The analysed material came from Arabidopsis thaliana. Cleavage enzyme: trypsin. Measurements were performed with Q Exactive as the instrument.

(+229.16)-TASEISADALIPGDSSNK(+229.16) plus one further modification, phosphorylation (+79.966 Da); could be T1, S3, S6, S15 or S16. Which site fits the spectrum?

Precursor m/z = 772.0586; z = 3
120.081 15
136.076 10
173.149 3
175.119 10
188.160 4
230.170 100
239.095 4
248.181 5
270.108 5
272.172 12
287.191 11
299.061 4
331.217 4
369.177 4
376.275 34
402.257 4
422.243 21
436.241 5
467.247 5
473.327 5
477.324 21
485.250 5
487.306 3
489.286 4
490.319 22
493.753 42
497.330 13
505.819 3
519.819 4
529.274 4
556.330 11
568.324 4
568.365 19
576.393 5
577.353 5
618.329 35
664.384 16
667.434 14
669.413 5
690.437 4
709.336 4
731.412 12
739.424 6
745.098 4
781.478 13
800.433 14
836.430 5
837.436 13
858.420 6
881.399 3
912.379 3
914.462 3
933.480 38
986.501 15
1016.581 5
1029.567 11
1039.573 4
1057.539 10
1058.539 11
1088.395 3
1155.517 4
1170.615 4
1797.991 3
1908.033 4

It is on S6, making the peptide (+229.16)-TASEIS(+79.97)ADALIPGDSSNK(+229.16). The observation of b3 at 489.286, b4 at 618.329 and b5 at 731.412 is consistent with S6 and inconsistent with S3. ion(s): b1 at 331.217, b4 at 618.329 and b5 at 731.412 | fits: S6 | does not fit: T1. y4 at 664.384, y6 at 836.430 and y7 at 933.480 can be explained by S6 but not by S15.

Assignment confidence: 99%
Ions assigned: y1 = 376.275; y2 = 490.319; y3 = 577.353; y4 = 664.384; y6 = 836.430; y7 = 933.480; y7++ = 467.247; b1 = 331.217; b2 = 402.257; b3 = 489.286; b4 = 618.329; b5 = 731.412; b9 = 1155.517; b6-H3PO4 = 800.433; b8-H3PO4 = 986.501; b9-H3PO4 = 1057.539; b10-H3PO4 = 1170.615; PGD internal = 270.108; cleaved tag = 230.170; b9-H3PO4 iso1 = 1058.539